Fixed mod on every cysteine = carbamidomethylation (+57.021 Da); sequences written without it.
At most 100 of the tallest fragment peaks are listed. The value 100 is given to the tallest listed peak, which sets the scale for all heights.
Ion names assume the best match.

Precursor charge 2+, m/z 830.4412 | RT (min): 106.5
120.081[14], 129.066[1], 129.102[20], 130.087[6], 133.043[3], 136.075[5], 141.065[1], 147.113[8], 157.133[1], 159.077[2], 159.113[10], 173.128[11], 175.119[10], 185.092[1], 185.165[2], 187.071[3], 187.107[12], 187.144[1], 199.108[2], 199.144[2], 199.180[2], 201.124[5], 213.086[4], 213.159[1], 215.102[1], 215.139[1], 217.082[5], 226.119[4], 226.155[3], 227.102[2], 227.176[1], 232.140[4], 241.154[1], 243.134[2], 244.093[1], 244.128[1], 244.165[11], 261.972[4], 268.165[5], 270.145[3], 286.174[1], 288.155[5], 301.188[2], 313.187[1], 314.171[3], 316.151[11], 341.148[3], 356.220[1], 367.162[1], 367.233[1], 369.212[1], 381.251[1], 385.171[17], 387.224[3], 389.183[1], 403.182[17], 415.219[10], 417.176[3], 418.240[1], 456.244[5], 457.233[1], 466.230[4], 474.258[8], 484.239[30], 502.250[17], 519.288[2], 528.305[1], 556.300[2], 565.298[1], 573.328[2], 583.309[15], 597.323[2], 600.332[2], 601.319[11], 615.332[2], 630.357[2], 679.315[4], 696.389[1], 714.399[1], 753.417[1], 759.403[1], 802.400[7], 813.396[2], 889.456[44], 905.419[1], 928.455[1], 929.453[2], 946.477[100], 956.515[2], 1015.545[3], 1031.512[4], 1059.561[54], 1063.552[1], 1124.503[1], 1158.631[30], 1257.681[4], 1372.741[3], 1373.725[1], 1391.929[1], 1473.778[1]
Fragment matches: 133.043 = imm C(cam) | 159.113 = a_2 | 173.128 = int(VT-CO) | 175.119 = y_1 | 185.165 = int(VI-CO) | 187.107 = b_2 | 199.144 = int(VV) | 201.124 = int(VT) | 213.159 = int(VI) | 215.102 = int(DV) | 217.082 = int(TD) | 226.119 = int(SVG-H2O) | 232.140 = y_2 | 244.128 = int(SVG) | 268.165 = int(IGP) | 270.145 = b_3-H2O | 288.155 = b_3 | 314.171 = int(DVV) | 316.151 = int(VTD) | 367.233 = int(VIGP) | 381.251 = int(IGPL) | 385.171 = b_4-H2O | 403.182 = b_4 | 415.219 = int(VTDV) | 418.240 = y_4 | 474.258 = a_5 | 484.239 = b_5-H2O | 502.250 = b_5 | 519.288 = y_5 | 573.328 = a_6 | 583.309 = b_6-H2O | 601.319 = b_6 | 679.315 = y_6 | 696.389 = b_7-H2O | 714.399 = b_7 | 753.417 = b_8-H2O | 889.456 = y_8 | 929.453 = y_9-NH3 | 946.477 = y_9 | 1059.561 = y_10 | 1158.631 = y_11 | 1473.778 = y_14
Assignment: SVTDVVIGPLCTSVGR, 0.99
PTMs: only the fixed ones
Chemical formula: C70H122N20O24S
Precursor mass error: +1.0 ppm
Matched intensity: 73%
Cleavages seen: 12 of 15
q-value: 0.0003
Source protein: Caveolin-2 (Cav2, Q9WVC3)
Location: 135-150
Residues the ladder does not order: S1-V2, P9-L10, S13-V14

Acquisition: The study covers Bos taurus and Mus musculus. Sample conditions: material: lung tissue; extract: DCP-Bio1 pull-down of cysteine-sulfenylated proteins. Digestion was done with trypsin. The instrument was Q Exactive Plus.